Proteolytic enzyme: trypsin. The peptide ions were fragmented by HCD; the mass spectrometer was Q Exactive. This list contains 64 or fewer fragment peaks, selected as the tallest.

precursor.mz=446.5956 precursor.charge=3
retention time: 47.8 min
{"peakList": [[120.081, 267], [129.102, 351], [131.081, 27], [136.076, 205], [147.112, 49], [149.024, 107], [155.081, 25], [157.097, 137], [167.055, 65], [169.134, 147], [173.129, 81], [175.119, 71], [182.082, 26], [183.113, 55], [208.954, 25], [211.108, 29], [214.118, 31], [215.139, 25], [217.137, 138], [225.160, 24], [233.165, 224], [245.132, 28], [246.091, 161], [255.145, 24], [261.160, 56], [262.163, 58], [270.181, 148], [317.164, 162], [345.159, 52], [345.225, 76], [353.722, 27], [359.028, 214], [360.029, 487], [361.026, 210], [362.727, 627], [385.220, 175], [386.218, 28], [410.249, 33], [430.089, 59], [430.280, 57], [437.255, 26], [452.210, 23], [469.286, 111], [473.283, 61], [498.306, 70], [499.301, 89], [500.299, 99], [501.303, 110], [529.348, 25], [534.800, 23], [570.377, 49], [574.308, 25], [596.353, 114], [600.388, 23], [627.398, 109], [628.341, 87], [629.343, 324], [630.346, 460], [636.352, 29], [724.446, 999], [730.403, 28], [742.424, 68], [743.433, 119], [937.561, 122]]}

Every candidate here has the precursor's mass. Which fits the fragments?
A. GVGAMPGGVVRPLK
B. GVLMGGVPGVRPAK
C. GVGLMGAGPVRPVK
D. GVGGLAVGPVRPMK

GVLMGGVPGVRPAK, option B. Ion types: b and y; matched: 3 for A, 10 for B, 3 for C and 3 for D.

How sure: confident, 99%
Identified fragments: a(2) (129.10) | y(1) (147.11) | b(2) (157.10) | internal GGV (214.12) | internal MGG (246.09) | b(3) (270.18) | internal MGGV (345.16) | y(7) 2+ (362.73) | internal PGVR (410.25) | y(10) 2+ (469.29) | y(11) 2+ (534.80) | y(5) (570.38) | y(6) (627.40) | y(7) (724.45) | y(10) (937.56)